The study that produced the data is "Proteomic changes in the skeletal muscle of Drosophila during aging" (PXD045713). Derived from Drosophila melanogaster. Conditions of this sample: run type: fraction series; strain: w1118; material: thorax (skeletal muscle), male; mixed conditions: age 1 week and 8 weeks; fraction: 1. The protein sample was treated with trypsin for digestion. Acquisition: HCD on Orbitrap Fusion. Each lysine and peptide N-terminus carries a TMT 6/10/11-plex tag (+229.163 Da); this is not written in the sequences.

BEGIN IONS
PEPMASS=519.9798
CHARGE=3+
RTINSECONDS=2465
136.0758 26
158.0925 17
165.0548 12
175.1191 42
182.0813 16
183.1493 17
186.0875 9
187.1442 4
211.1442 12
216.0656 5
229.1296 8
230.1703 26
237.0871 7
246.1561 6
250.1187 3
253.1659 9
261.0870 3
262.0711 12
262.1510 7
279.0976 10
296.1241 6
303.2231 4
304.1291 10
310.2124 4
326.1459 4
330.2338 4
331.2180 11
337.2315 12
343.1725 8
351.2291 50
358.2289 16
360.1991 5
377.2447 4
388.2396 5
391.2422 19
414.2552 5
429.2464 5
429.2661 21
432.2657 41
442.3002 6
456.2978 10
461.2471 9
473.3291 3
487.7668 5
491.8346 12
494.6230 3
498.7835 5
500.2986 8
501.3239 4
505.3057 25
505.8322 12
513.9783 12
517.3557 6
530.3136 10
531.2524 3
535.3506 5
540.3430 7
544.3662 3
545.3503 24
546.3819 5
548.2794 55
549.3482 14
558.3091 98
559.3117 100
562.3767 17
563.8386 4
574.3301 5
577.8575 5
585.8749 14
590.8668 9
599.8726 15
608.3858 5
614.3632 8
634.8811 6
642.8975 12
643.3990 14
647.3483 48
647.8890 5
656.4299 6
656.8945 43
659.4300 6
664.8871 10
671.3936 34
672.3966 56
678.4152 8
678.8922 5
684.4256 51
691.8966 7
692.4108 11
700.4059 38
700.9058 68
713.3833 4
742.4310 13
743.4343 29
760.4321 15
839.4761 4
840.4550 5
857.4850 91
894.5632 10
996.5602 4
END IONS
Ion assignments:
- 175.1191: y1
- 246.1561: y2
- 360.1991: y3
- 461.2471: y4
- 548.2794: y5
- 647.3483: y6
- 760.4321: y7
- 857.4850: y8
- 429.2464: y8++
- 563.8386: y10++
- 614.3632: y11++
- 331.2180: b1
- 432.2657: b2
- 545.3503: b3
- 351.2291: b4++
- 456.2978: b6++
- 505.8322: b7++
- 549.3482: b8++
- 599.8726: b9++
- 656.8945: b10++
- 692.4108: b11++
- 158.0925: y1-NH3
- 229.1296: y2-NH3
- 343.1725: y3-NH3
- 531.2524: y5-NH3
- 839.4761: y8-H2O
- 840.4550: y8-NH3
- 996.5602: y9-NH3
- 498.7835: y9-NH3++
- 414.2552: b2-H2O
- 684.4256: b4-NH3
- 391.2422: b5-NH3++
- 894.5632: b6-NH3
- 540.3430: b8-H2O++
- 590.8668: b9-H2O++
- 647.8890: b10-H2O++
- 303.2231: a1
- 517.3557: a3
- 513.9783: precursor-H2O+++
- 183.1493: internal-PL-CO
- 186.0875: internal-NA
- 211.1442: internal-PL
- 310.2124: internal-PLV
- 230.1703: intact tag
Candidate: TTLRPLVSTNAR
Assignment confidence: firm
Close rivals: n/a
Mods: only the fixed ones
Explained intensity: 48%
Bond coverage: 11 of 11
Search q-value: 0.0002
From protein: 205 kDa microtubule-associated protein (Map205, P23226)
Species: Drosophila melanogaster
Neutral mass: 1556.918 Da